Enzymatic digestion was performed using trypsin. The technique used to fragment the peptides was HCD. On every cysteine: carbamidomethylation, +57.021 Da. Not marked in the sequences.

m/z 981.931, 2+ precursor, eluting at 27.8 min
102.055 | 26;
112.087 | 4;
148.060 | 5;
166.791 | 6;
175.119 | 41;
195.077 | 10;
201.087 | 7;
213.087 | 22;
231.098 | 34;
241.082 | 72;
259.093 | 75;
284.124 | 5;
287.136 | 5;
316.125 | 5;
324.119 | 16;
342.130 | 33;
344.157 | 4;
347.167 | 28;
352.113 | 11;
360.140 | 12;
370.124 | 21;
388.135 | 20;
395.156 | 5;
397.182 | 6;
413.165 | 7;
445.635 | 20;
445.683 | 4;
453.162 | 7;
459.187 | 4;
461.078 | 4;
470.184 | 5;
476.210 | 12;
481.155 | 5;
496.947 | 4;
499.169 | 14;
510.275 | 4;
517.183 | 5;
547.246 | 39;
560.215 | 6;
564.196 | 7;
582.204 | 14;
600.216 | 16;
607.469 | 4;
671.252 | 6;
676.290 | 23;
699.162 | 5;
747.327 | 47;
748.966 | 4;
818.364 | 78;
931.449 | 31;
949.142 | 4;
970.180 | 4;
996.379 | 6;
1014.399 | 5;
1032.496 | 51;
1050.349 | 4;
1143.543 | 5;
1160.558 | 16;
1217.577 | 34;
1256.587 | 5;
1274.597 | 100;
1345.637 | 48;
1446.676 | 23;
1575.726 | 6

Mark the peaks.
175.119 = y1 | 347.167 = y3 | 476.210 = y4 | 547.246 = y5 | 676.290 = y6 | 747.327 = y7 | 818.364 = y8 | 931.449 = y9 | 1032.496 = y10 | 1160.558 = y11 | 1217.577 = y12 | 1274.597 = y13 | 1345.637 = y14 | 1446.676 = y15 | 1575.726 = y16 | 259.093 = b2 | 388.135 = b3 | 517.183 = b4 | 459.187 = y4-NH3 | 1256.587 = y13-H2O | 241.082 = b2-H2O | 370.124 = b3-H2O | 499.169 = b4-H2O | 600.216 = b5-H2O | 671.252 = b6-H2O | 1014.399 = b10-H2O | 102.055 = a1 | 231.098 = a2 | 360.140 = a3 | 201.087 = internal AE | 287.136 = internal GQT | 344.157 = internal GGQT | 112.087 = imm(R-NH3)

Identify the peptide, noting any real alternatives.
EEEETAGGQTLAAEAEGDR, probability 99%

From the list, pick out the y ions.
y1, y3, y4, y5, y6, y7, y8, y9, y10, y11, y12, y13, y14, y15 and y16.

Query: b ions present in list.
b2, b3 and b4.